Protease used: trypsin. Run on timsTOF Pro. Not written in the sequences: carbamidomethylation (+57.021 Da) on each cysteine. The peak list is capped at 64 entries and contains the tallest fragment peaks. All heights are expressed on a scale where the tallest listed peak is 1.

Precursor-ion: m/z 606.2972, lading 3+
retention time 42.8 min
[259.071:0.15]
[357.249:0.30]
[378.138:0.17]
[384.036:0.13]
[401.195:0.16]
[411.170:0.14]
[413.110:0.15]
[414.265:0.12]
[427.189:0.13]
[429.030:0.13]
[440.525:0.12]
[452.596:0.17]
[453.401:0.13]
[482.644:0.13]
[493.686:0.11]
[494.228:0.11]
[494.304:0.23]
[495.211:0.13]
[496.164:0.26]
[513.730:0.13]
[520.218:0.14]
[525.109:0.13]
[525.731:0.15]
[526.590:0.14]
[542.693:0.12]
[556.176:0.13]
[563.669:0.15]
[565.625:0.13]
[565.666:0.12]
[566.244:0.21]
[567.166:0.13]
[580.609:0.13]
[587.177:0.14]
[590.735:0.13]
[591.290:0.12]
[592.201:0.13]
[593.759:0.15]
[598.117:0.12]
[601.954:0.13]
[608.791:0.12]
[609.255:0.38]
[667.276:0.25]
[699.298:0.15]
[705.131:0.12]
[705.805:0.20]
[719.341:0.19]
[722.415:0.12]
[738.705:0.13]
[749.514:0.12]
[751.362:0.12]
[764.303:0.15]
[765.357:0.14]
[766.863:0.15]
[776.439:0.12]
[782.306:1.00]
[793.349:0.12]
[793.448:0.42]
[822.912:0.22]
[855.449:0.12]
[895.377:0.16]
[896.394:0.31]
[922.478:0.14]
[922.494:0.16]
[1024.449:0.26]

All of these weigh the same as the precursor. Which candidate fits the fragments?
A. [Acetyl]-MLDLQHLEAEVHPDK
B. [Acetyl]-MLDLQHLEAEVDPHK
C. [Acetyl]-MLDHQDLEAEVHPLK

[Acetyl]-MLDHQDLEAEVHPLK, candidate C.

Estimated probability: 99%
Peaks accounted for: 357.249 -> y3 | 494.228 -> int. LDHQ | 494.304 -> y4 | 667.276 -> b5 | 722.415 -> y6 | 764.303 -> b6-H2O | 776.439 -> y7-NH3 | 782.306 -> b6 | 793.448 -> y7 | 895.377 -> b7 | 922.494 -> y8 | 1024.449 -> b8